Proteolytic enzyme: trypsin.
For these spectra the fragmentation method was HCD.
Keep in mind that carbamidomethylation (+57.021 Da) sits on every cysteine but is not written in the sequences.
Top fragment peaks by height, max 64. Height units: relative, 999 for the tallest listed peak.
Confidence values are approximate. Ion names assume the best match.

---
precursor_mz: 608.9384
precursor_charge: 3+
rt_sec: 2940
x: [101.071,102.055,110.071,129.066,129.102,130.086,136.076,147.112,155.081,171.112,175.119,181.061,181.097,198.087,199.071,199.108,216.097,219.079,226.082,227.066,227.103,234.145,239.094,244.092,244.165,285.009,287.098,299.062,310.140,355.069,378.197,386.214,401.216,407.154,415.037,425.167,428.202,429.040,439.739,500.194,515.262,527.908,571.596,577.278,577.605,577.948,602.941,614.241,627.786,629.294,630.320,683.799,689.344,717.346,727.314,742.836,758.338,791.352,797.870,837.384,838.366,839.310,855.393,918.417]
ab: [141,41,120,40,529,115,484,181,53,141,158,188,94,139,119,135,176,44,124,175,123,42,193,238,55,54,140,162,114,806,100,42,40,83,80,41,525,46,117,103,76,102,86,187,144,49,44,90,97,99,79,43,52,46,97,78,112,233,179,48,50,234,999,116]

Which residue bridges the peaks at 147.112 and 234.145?
The spacing of 87.033 matches serine (S), whose residue mass is 87.032.

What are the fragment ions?
m/z 147.112: y1 +K
m/z 234.145: y2 +S
m/z 378.197: y4 +SG
m/z 515.262: y5 +H
m/z 629.294: y6 +N
m/z 758.338: y7 +E
m/z 855.393: y8 +P
m/z 428.202: y8^2
m/z 627.786: y12^2
m/z 742.836: y14^2 +TE
m/z 791.352: y15^2 +P
m/z 527.908: y15^3
m/z 244.092: b2 +QD
m/z 129.102: y1-18
m/z 130.086: y1-17
m/z 837.384: y8-18
m/z 838.366: y8-17
m/z 683.799: y13-17^2
m/z 226.082: b2-18
m/z 227.066: b2-17
m/z 425.167: b4-17
m/z 839.310: b8-18
m/z 101.071: a1
m/z 216.097: a2
m/z 602.941: precursor-18^3
m/z 171.112: PT-28 internal
m/z 181.097: PT-18 internal
m/z 199.108: PT internal
m/z 227.103: PE internal
m/z 287.098: GDN internal
m/z 500.194: PTEGD internal
m/z 614.241: PTEGDN internal
m/z 102.055: immonium E
m/z 110.071: immonium H

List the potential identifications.
1. QDPTEGDNLPENHSGSK, probability 0.99